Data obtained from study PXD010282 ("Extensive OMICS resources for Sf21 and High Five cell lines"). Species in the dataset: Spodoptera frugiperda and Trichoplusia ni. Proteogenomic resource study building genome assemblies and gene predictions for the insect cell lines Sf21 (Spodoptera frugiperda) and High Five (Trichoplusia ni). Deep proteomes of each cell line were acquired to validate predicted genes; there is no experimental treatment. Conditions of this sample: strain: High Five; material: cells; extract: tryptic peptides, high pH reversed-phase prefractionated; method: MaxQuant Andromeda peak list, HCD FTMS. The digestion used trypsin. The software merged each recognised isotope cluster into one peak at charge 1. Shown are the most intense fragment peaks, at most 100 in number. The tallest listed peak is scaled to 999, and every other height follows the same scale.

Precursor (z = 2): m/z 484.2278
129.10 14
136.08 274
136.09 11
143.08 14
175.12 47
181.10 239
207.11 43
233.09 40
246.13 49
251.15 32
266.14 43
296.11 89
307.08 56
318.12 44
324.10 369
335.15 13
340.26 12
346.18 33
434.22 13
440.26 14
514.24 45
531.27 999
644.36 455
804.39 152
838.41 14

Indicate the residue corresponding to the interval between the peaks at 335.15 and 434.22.
Taking the difference yields 99.07, in agreement with valine (V), residue mass 99.07.

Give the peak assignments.
y1 +R 175.12, y2 +C(+57.02) 335.15, y3 +V 434.22, y4 +P 531.27, y4^2 266.14, y5 +I 644.36, y6 +C(+57.02) 804.39, b2 +YC(+57.02) 324.10, y2-17 318.12, y4-17 514.24, a2 296.11, immonium Y 136.08

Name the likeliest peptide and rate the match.
YC(+57.02)IPVC(+57.02)R
Certainty: very high